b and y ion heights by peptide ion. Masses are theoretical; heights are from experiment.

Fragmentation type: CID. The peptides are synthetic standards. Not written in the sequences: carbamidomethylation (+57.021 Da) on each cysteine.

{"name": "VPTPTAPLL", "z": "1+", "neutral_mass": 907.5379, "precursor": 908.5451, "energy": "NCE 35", "mz": [298.176, 342.239, 395.229, 413.276, 496.277, 567.314, 611.376, 664.366, 712.424, 777.451, 809.477], "abundance": [20, 330, 20, 130, 80, 829, 999, 40, 170, 500, 140], "annotation": ["b3", "y3", "b4", "y4", "b5", "b6", "y6", "b7", "y7", "b8", "y8"]}

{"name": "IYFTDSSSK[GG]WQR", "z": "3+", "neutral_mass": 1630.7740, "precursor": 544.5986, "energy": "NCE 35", "mz": [277.155, 489.257, 496.749, 554.263, 604.786, 678.321, 759.852], "abundance": [80, 20, 20, 20, 40, 999, 90], "annotation": ["b2", "y3", "y7++", "y8++", "y9++", "y10++", "y11++"]}

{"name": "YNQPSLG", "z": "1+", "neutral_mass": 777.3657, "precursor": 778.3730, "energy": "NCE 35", "mz": [278.114, 373.208, 406.172, 501.267, 503.225, 590.257, 615.310, 703.341], "abundance": [20, 849, 70, 60, 30, 90, 30, 999], "annotation": ["b2", "y4", "b3", "y5", "b4", "b5", "y6", "b6"]}

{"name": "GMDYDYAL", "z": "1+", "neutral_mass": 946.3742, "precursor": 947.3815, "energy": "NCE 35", "mz": [467.159, 481.229, 582.186, 644.293, 745.250, 759.320, 816.287], "abundance": [30, 10, 100, 20, 549, 20, 999], "annotation": ["b4", "y4", "b5", "y5", "b6", "y6", "b7"]}